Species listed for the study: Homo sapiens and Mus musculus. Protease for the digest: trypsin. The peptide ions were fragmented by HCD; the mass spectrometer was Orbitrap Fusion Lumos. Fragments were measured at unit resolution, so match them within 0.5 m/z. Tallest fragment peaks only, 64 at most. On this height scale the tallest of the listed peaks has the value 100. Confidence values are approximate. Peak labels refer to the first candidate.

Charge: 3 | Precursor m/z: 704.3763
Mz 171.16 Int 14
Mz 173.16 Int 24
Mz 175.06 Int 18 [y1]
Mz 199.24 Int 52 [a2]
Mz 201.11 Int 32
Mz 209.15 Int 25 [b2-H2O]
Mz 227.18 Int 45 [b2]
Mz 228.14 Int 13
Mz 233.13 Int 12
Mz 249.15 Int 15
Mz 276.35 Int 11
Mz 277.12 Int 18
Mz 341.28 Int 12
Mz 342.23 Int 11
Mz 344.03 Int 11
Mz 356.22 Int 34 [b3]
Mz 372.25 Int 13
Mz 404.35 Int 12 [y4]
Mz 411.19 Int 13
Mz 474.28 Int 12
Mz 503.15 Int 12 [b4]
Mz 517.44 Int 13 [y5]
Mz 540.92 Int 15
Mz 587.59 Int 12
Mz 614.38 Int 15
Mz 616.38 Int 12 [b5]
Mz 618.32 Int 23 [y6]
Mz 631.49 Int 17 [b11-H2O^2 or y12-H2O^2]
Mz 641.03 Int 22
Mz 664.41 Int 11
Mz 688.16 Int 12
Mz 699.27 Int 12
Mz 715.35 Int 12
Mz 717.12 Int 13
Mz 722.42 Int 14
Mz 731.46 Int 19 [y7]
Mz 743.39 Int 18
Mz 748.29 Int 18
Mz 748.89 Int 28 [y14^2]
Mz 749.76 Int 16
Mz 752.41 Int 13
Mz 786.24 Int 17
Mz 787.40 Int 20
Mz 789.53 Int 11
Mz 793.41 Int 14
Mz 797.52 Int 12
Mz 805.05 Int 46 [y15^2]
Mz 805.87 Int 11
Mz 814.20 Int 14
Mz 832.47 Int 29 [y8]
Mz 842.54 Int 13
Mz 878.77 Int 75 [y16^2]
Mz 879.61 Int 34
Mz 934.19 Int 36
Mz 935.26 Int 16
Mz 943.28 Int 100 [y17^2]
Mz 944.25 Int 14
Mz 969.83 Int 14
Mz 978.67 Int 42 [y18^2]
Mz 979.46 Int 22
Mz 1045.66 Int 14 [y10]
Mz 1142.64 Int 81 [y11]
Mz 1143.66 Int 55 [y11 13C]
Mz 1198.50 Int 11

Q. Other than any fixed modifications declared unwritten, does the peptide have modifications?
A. Yes, the peptide carries acetylation on the N-terminus.

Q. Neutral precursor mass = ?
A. It comes to 2110.107 Da, via (m/z − 1.00728) × 3.

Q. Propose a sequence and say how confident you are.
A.
1. [Acetyl]-LAEFLSEHPNVTLTISAAR | 0.85
2. something unlisted | 0.15

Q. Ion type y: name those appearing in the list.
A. y1, y4, y5, y6, y7, y8, y10, y11, y14, y15, y16, y17 and y18.